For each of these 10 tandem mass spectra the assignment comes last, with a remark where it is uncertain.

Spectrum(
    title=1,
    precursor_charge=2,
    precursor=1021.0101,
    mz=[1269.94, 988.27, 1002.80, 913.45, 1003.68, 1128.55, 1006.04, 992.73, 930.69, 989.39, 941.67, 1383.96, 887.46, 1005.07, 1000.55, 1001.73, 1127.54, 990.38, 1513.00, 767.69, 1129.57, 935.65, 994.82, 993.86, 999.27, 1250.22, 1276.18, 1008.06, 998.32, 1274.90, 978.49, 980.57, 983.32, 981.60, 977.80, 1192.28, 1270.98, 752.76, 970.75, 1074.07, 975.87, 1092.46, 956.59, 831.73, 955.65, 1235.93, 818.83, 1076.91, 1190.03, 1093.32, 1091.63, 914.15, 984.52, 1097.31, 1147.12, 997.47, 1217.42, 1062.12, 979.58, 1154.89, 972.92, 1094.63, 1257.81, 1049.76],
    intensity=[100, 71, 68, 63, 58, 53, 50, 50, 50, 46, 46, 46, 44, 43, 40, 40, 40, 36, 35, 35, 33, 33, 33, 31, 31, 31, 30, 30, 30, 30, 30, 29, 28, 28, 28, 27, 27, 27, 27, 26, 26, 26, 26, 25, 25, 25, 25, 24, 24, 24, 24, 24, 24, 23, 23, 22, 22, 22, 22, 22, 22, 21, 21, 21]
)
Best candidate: ITSQVENPELYSSFGLEK
Assignment confidence: 90%
Formula: C91H141N21O32 | Calculated mass: 2040.0052 Da | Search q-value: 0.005 | Order taken from the database: I1-T2, S3-V5, P8-L10, S12-K18
Assigned peaks: 767.69: y(7); 914.15: y(16)^2; 930.69: y(8); 970.75: a(9); 1257.81: b(11)-NH3; 1269.94: y(11); 1270.98: y(11) iso1; 1274.90: b(11); 1383.96: y(12); 1513.00: y(13)

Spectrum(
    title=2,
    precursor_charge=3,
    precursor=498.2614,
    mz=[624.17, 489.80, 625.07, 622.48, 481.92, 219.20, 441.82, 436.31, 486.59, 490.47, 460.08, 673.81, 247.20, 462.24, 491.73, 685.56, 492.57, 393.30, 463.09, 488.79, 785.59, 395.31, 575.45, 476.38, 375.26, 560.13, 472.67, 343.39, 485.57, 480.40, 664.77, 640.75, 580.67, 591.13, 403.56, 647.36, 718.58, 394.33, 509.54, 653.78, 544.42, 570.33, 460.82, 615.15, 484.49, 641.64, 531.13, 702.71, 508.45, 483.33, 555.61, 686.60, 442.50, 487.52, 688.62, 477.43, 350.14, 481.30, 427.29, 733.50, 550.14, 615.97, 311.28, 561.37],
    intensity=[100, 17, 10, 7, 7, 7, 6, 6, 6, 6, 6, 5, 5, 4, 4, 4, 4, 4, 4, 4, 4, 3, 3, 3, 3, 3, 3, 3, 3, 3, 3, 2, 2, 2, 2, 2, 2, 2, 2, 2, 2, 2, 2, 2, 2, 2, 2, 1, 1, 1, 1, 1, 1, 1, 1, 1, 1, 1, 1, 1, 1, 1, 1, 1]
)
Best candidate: FVSVHPGNFLYGR
Assignment confidence: 95%
Formula: C71H101N19O17 | Calculated mass: 1491.7623 Da | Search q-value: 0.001 | Order taken from the database: F1-V2, S3-H5, P6-L10, Y11-R13
Assigned peaks: 219.20: a(2); 247.20: b(2); 395.31: y(3); 462.24: y(8)^2; 624.17: y(11)^2

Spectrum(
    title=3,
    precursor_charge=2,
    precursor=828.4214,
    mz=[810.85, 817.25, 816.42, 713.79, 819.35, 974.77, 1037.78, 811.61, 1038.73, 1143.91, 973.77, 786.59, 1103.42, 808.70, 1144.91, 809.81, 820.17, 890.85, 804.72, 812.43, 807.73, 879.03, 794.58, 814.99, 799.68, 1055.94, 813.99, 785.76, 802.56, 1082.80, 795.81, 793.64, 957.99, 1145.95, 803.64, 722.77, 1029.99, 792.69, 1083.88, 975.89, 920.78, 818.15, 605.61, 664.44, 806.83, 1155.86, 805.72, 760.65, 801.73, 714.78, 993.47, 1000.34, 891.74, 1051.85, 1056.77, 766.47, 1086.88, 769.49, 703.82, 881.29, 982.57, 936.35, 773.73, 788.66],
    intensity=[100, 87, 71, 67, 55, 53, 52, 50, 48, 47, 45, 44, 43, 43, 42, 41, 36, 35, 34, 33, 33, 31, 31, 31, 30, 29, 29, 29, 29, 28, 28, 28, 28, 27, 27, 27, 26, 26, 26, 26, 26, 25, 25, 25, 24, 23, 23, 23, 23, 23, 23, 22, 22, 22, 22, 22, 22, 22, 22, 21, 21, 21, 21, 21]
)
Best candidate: KDDFIFGLDFVSPR
Assignment confidence: 75%
Assigned peaks: 766.47: b(6); 819.35: precursor-H2O^2; 936.35: b(8); 1037.78: y(9)

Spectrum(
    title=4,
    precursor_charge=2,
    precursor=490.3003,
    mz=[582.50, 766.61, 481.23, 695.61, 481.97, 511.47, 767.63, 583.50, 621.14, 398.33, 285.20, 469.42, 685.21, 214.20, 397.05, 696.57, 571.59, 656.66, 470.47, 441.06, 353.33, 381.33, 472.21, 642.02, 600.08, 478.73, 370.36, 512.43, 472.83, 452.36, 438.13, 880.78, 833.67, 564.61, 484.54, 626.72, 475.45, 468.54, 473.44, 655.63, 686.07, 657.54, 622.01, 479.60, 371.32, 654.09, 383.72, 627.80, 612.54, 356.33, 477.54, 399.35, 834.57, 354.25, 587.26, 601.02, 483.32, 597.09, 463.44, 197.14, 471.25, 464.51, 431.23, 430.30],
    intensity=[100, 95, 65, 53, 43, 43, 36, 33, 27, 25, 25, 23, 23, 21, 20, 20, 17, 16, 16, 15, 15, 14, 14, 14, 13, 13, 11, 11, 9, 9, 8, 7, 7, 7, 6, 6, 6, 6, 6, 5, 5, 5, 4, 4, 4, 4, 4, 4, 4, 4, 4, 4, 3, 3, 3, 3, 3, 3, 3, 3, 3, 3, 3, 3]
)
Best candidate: VNAIAPGPIK
Assignment confidence: 99%
Formula: C45H78N12O12 | Calculated mass: 978.5862 Da | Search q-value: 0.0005 | Order taken from the database: P6-I9
Assigned peaks: 197.14: b(2)-NH3; 214.20: b(2); 285.20: b(3); 370.36: a(4); 381.33: b(4)-NH3; 398.33: b(4); 399.35: b(4) iso1; 441.06: y(9)^2; 452.36: b(5)-NH3; 469.42: b(5); 481.23: precursor-H2O^2; 511.47: y(5); 512.43: y(5) iso1; 582.50: y(6); 583.50: y(6) iso1; 695.61: y(7); 696.57: y(7) iso1; 766.61: y(8); 767.63: y(8) iso1; 833.67: b(9); 834.57: b(9) iso1; 880.78: y(9)

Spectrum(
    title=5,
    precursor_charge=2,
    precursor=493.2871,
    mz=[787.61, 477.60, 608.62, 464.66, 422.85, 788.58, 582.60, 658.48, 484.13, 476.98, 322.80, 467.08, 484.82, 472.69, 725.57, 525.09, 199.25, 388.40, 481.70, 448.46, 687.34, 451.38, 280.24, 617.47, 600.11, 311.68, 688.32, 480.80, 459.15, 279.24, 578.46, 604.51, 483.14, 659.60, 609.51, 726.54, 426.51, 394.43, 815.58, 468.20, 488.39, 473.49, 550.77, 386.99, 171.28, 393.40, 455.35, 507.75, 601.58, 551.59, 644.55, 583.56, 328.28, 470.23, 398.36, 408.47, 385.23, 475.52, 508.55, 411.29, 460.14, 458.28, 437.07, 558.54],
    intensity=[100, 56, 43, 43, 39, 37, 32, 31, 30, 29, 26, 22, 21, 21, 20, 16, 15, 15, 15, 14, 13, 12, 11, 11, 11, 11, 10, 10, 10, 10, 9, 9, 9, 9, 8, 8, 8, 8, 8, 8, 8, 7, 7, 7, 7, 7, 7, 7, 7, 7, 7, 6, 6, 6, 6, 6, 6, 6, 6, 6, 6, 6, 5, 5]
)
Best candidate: VVEGLDVVR
Assignment confidence: 90%
Formula: C43H76N12O14 | Calculated mass: 984.5604 Da | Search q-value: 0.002 | Order taken from the database: D6-R9
Assigned peaks: 171.28: a(2); 199.25: b(2); 328.28: b(3); 385.23: b(4); 394.43: y(7)^2; 488.39: y(4); 601.58: y(5); 658.48: y(6); 659.60: y(6) iso1; 787.61: y(7); 788.58: y(7) iso1

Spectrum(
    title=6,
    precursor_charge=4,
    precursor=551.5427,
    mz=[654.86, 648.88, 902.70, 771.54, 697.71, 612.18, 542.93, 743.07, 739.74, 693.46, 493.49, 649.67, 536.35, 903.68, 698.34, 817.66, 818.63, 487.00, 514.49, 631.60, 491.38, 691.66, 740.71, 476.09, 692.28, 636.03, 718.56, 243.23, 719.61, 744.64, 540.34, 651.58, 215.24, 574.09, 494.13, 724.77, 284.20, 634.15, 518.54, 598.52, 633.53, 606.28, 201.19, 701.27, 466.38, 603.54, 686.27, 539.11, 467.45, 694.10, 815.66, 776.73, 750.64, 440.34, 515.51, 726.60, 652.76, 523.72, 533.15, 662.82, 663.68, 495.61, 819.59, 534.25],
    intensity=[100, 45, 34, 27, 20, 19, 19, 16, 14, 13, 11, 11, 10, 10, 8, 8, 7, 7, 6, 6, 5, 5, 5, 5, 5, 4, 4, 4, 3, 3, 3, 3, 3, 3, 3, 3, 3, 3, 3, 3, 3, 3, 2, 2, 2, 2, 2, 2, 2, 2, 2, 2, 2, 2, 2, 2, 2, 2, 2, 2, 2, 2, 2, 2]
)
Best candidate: LEQNLKPDWESLVHPLER
Assignment confidence: 99%
Formula: C99H155N27O30 | Calculated mass: 2202.1433 Da | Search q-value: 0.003 | Order taken from the database: Q3-L5, P7-W9, E10-H14, P15-R18
Assigned peaks: 215.24: a(2); 243.23: b(2); 493.49: y(12)^3; 514.49: y(4); 515.51: y(4) iso1; 536.35: y(13)^3; 540.34: y(9)^2; 598.52: b(5); 697.71: y(17)^3; 698.34: a(6); 739.74: y(12)^2

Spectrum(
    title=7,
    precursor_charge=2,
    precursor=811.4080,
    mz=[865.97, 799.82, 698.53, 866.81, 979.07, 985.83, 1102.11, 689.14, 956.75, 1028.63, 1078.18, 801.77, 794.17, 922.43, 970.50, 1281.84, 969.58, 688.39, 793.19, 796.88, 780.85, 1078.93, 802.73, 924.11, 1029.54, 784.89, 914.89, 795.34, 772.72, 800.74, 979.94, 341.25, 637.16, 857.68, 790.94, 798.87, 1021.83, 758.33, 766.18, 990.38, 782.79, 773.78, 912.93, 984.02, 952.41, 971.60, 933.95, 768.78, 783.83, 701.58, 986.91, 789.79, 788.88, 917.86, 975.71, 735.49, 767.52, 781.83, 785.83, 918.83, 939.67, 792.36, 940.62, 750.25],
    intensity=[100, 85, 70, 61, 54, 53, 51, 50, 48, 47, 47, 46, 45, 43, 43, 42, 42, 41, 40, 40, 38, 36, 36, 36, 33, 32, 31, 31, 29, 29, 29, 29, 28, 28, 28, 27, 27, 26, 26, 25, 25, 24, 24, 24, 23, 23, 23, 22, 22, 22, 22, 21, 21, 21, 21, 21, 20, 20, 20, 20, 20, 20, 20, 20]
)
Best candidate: YETGWWTPFLPPK
Assignment confidence: 90%
Formula: C82H108N16O19 | Calculated mass: 1620.7977 Da | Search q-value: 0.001 | Order taken from the database: Y1-W5, F9-L10, P11-K13
Assigned peaks: 341.25: y(3); 698.53: y(6); 799.82: y(7); 800.74: y(7) iso1; 985.83: y(8); 986.91: y(8) iso1; 1021.83: b(8); 1281.84: b(10)

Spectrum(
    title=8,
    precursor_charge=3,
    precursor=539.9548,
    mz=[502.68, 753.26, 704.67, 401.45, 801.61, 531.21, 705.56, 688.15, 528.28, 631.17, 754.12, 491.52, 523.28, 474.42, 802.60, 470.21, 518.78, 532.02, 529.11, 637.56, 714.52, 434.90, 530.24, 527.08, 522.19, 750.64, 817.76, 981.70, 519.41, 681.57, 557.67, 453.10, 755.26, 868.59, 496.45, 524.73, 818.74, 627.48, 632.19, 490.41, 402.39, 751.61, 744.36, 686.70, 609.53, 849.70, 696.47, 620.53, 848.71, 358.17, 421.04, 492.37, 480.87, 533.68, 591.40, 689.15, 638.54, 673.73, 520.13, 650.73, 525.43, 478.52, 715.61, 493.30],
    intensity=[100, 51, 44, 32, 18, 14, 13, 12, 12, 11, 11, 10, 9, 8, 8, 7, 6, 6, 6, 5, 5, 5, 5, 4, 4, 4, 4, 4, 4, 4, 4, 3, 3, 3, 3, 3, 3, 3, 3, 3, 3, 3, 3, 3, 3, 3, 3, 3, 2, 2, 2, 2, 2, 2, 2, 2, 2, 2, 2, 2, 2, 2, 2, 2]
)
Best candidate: IPFFAAGISSVM[Oxidation]HPK
Assignment confidence: 99%
Formula: C76H116N18O19S | Calculated mass: 1616.8385 Da | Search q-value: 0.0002 | Order taken from the database: P2-F3, F4-I8, M12-H13, P14-K15
Assigned peaks: 401.45: y(7)^2; 502.68: y(14)^3; 528.28: y(4); 529.11: y(4) iso1; 627.48: y(5); 631.17: y(12)^2; 688.15: b(13)^2; 704.67: y(13)^2 or b(7); 714.52: y(6); 715.61: y(6) iso1; 753.26: y(14)^2; 801.61: y(7); 802.60: y(7) iso1; 817.76: b(8)

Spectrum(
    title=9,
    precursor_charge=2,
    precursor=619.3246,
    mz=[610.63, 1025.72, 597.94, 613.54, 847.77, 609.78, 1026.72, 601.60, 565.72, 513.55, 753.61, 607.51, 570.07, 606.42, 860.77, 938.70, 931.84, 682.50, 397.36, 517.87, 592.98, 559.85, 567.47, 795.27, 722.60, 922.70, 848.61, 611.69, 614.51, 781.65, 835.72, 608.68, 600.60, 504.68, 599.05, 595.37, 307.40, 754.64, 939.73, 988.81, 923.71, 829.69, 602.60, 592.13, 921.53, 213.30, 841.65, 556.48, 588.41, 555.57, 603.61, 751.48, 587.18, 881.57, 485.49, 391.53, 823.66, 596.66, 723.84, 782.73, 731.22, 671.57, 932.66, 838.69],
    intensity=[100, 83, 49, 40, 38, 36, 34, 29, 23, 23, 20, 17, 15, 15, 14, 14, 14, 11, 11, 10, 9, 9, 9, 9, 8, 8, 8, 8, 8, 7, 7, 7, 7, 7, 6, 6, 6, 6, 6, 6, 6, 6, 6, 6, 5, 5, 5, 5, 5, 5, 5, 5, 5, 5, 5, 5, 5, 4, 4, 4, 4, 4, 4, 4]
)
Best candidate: VLSGQADGLSYK
Assignment confidence: 99%
Formula: C54H88N14O19 | Calculated mass: 1236.6350 Da | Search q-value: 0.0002 | Order taken from the database: G8-L9, S10-K12
Assigned peaks: 213.30: b(2); 397.36: y(3); 485.49: b(5); 513.55: y(10)^2; 556.48: b(6); 567.47: y(5); 570.07: y(11)^2; 610.63: precursor-H2O^2; 671.57: b(7); 682.50: y(6); 753.61: y(7); 754.64: y(7) iso1; 823.66: b(9)-H2O; 841.65: b(9); 881.57: y(8); 921.53: y(9)-NH3; 938.70: y(9); 939.73: y(9) iso1; 1025.72: y(10); 1026.72: y(10) iso1

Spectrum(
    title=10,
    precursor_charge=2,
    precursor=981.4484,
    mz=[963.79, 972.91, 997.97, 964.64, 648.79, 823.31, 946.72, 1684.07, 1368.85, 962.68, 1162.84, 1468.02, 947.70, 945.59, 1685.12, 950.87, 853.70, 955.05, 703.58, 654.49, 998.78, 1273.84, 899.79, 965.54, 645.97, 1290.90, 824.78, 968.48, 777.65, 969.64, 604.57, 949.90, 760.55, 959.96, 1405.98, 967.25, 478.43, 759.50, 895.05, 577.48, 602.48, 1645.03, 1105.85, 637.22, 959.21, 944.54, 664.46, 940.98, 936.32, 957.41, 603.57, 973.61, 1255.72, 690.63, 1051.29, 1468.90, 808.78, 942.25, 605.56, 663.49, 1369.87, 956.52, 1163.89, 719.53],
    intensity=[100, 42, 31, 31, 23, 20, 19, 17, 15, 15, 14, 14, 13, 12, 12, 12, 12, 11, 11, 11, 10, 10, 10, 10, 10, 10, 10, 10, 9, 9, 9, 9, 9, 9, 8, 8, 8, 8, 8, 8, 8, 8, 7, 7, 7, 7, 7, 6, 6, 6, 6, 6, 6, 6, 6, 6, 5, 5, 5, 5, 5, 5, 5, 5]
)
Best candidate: QWLEDQGHDYIVTDDK
Assignment confidence: 99%
Formula: C86H124N22O31 | Calculated mass: 1960.8803 Da | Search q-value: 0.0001 | Order taken from the database: Q1-W2, L3-E4, Q6-H8, D9-I11, T13-K16
Assigned peaks: 478.43: y(4); 577.48: y(5); 645.97: y(11)^2; 654.49: b(5)-H2O; 703.58: y(12)^2; 824.78: y(14)^2; 968.48: y(8); 972.91: precursor-H2O^2

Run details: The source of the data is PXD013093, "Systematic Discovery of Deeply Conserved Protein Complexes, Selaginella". The sample derives from Selaginella moellendorffii. The peptides come from proteins digested with trypsin. The instrument was Orbitrap Fusion Lumos. Expect fragment mass errors of up to 0.5 m/z.